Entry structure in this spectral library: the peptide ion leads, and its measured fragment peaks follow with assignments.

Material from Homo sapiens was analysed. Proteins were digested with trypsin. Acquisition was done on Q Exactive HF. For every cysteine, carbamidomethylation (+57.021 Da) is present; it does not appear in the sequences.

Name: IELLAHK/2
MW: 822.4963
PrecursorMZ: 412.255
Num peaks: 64
102.06 6 E immonium
110.07 60 H immonium
120.08 7
126.05 5
129.09 4
129.10 66 y1-H2O
130.09 17 y1-NH3
136.08 33
142.12 5
147.11 25 y1
154.05 5
156.08 15
157.10 7
171.08 5
171.11 3
175.12 23
178.09 12
178.13 3
181.11 8 AH-CO internal
187.14 5
189.09 21
195.11 5
197.13 4
199.18 3
209.10 35 AH internal
215.14 100 a2
217.08 14
227.11 6
243.13 74 b2
247.11 4
266.16 33 y2-H2O
279.67 4
284.17 67 y2
322.19 15 LAH internal
337.20 4 y3-H2O
346.70 4 y6-H2O^2
355.21 44 y3
356.22 7 b3
407.28 25
430.27 4
435.27 14 LLAH internal
436.23 4
444.28 12
452.22 5
453.28 5
461.28 4
468.29 23 y4
530.29 7
536.31 4
551.26 5
558.33 14
563.37 6
564.31 13
567.25 5
581.38 69 y5
582.39 5
601.30 4
607.34 7
625.33 4
626.71 3
692.41 16 y6-H2O
710.42 53 y6
723.33 4
750.04 4
P(correct): 99%